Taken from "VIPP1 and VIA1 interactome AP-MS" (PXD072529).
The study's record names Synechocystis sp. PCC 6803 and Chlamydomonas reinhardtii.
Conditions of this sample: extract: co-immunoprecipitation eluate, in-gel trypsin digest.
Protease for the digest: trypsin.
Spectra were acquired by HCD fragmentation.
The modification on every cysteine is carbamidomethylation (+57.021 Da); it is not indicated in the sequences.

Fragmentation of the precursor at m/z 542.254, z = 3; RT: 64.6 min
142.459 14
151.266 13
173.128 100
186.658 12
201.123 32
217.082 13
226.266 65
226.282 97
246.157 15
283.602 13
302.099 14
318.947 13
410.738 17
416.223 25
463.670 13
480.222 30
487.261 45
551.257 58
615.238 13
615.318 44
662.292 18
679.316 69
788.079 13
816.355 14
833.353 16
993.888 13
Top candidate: SLTDDAETLQASM(ox)AR
Confidence in the match: almost certain
Elemental formula: C64H109N19O28S; Backbone bonds with an ion: 7 of 14; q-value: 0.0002
Fragment assignments:
142.459 14 unassigned
151.266 13 unassigned
173.128 100 a2
186.658 12 unassigned
201.123 32 b2
217.082 13 internal-TD
226.266 65 unassigned
226.282 97 unassigned
246.157 15 y2
283.602 13 unassigned
302.099 14 internal-DDA
318.947 13 unassigned
410.738 17 unassigned
416.223 25 y4-CH4SO
463.670 13 unassigned
480.222 30 y4
487.261 45 y5-CH4SO
551.257 58 y5
615.238 13 unassigned
615.318 44 y6-CH4SO
662.292 18 y12^2+
679.316 69 y6
788.079 13 unassigned
816.355 14 unassigned
833.353 16 b8
993.888 13 unassigned